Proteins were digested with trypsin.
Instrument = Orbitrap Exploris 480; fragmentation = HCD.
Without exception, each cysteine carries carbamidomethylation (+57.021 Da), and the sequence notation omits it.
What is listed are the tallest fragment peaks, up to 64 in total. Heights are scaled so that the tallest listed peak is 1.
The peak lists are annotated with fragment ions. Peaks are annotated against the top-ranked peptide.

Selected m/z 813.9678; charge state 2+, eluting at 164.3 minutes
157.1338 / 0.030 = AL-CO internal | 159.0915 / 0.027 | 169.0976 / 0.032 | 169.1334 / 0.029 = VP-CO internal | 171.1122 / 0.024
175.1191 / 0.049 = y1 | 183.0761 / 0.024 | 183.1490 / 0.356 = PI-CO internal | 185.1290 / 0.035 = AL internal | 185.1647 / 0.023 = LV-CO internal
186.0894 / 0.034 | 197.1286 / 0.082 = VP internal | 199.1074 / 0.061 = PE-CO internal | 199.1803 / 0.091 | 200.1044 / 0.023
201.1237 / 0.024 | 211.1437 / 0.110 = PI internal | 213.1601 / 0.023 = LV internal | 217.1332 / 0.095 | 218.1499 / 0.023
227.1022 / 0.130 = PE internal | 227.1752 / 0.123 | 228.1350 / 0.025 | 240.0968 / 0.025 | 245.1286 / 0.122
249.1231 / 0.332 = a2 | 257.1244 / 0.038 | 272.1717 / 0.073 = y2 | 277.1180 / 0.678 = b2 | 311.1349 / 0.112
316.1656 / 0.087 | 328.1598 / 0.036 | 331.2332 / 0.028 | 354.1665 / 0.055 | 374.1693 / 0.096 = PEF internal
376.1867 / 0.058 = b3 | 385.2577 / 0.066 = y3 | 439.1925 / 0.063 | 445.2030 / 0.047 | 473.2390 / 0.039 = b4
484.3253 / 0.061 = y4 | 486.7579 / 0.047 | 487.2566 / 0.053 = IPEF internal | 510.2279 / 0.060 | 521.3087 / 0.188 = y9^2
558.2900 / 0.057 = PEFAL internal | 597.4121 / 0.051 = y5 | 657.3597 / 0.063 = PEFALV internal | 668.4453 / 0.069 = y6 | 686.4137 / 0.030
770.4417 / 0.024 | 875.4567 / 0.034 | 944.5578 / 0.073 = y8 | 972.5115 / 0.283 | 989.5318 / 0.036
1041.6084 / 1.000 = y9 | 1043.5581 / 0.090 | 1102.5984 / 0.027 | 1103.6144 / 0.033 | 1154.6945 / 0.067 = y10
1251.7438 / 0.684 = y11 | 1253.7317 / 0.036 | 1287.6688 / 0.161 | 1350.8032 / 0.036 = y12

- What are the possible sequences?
  FEVPIPEFALVLPR
ID confidence: confident

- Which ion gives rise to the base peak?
  The peak at m/z 1041.6084 is the ion y9, which here means the last 9 residues (PEFALVLPR), charge 1+.

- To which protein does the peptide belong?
  Protein ApaG (apaG, Q1LIH9), residues 108 to 121.

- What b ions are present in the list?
  b2, b3 and b4.

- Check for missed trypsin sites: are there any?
  None were missed.